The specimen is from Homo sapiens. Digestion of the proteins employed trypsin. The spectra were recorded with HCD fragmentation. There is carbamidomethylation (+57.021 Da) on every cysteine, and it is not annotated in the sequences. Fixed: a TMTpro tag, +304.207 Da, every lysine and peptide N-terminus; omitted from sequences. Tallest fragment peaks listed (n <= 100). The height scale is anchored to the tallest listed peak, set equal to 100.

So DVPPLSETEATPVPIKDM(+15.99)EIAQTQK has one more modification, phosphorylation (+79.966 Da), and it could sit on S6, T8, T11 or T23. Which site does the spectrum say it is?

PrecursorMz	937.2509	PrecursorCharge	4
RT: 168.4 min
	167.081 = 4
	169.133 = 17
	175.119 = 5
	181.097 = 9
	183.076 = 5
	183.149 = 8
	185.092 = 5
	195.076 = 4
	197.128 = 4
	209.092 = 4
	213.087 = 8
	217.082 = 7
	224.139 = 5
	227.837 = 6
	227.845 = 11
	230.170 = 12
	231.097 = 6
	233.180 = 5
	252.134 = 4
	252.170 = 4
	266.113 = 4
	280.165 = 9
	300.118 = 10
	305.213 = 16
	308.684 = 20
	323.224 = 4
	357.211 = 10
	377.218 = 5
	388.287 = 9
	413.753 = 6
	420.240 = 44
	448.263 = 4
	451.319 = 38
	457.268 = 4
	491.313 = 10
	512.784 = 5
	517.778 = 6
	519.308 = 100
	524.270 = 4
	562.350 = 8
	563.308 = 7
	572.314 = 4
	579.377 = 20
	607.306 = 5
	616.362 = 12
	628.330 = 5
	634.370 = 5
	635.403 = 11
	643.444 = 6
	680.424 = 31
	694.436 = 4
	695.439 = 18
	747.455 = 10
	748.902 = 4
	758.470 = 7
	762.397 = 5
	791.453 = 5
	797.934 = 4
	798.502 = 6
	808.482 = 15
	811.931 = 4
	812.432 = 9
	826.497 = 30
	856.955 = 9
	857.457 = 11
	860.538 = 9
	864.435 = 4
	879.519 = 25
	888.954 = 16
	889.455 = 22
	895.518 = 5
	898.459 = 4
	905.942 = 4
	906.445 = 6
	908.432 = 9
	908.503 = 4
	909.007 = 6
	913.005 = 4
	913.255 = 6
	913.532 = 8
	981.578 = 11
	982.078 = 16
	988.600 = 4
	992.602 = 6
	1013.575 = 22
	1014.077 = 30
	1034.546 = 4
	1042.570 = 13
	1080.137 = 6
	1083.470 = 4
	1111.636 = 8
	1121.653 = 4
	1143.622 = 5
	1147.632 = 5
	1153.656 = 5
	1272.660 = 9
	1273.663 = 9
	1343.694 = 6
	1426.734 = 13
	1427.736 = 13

T11 fits b8 at 1143.622 and b9 at 1272.660; the alternative, T8, fails to. Looking at b6 at 913.532, b7 at 1042.570 and b9 at 1272.660, the match is with T11, not with S6. The assignment to T11 agrees with y3 at 680.424, y5 at 879.519 and y12(2+) at 1013.575, while the assignment to T23 does not. Answer: T11 (DVPPLSETEAT(+79.97)PVPIKDM(+15.99)EIAQTQK).

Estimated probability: 99%
Peak identities: 169.133: int. VP-CO; 197.128: int. VP; 213.087: int. ET-H2O; 217.082: int. SE; 231.097: int. ET; 305.213: tag ion; 420.240: b1; 451.319: y1; 491.313: a2; 519.308: b2; 524.270: int. PPLSE; 562.350: y2-NH3; 579.377: y2; 616.362: b3; 643.444: int. PIK; 680.424: y3; 758.470: int. PIKD; 791.453: y4-NH3; 798.502: a5; 808.482: y4; 826.497: b5; 879.519: y5; 895.518: b6-H2O; 908.503: y10(2+); 909.007: y10(2+) 13C; 913.532: b6; 981.578: y12-CH4SO(2+); 982.078: y12-CH4SO(2+) 13C; 992.602: y6; 1013.575: y12(2+); 1014.077: y12(2+) 13C; 1034.546: int. PIKDM(+15.99)E; 1042.570: b7; 1111.636: y14(2+); 1121.653: y7; 1143.622: b8; 1272.660: b9; 1273.663: b9 13C; 1343.694: b10; 1426.734: b11-H3PO4; 1427.736: b11-H3PO4 13C